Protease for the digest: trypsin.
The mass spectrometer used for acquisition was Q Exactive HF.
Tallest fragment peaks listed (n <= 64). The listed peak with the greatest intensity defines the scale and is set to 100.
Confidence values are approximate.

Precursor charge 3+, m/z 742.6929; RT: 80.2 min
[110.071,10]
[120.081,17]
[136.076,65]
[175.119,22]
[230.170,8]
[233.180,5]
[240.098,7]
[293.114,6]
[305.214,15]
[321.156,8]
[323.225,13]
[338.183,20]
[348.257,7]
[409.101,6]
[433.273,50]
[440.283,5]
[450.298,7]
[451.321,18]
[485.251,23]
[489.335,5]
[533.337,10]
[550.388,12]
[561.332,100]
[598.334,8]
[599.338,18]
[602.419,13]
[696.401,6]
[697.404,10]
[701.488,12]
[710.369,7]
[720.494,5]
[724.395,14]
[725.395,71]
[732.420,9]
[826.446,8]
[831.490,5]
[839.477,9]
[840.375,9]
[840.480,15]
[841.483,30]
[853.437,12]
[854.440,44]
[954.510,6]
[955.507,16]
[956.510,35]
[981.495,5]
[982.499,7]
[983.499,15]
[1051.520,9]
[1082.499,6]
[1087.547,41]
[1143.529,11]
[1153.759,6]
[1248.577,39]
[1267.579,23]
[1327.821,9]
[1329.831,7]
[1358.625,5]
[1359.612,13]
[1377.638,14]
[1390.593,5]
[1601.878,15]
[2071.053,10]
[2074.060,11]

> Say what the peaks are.
561.332: b2, 136.076: immonium Y, 433.273: b1, 485.251: y3, 175.119: y1, 338.183: y2, 120.081: immonium F, 305.214: intact tag, 724.395: b3, 853.437: b4, 533.337: a2, 839.477: y6, 598.334: y4, 321.156: y2-17, 954.510: y7, 696.401: a3, 981.495: b5

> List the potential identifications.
{"[+304.2071]-QQYEQC[+57.0215]MDLQLFYR": "99%"}